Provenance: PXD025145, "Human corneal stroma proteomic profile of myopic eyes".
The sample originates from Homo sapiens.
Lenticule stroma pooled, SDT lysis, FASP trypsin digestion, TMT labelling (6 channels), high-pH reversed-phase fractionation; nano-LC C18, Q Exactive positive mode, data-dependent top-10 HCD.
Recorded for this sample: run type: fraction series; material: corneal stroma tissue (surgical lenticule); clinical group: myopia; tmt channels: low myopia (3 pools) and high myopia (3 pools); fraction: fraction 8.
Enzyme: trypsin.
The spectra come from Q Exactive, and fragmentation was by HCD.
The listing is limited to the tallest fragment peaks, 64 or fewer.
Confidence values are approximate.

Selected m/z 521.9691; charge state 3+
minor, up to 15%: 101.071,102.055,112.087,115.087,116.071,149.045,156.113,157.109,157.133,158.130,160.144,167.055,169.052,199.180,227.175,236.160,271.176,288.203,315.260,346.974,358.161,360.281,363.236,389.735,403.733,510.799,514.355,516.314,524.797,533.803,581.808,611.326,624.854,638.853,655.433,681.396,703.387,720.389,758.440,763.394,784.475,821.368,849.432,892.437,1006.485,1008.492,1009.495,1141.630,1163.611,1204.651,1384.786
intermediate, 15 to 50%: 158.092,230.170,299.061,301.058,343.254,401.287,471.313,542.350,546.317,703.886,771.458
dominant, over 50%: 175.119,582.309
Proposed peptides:
- (tmt)-IQAIELEDLLR with a sodium ion in place of a proton (+21.982 Da) (unlocalised) - 0.90
Taxon: Homo sapiens; Observed mass: 1562.885 Da
Assigned peaks:
y1	175.119
y3	401.287
intact tag	230.170
b2	471.313
b3	542.350
y1-NH3	158.092
b1	343.254
y6	758.440
Imm-R-NH3	112.087
a1	315.260
y4	516.314
y2-NH3	271.176
b4	655.433
int. LL-CO	199.180
y2	288.203
a3	514.355
Imm-E	102.055
Imm-Q	101.071
int. LED	358.161
b8	1163.611
y7-NH3	892.437
y10^2+	611.326
y1-H2O	157.109
int. LL	227.175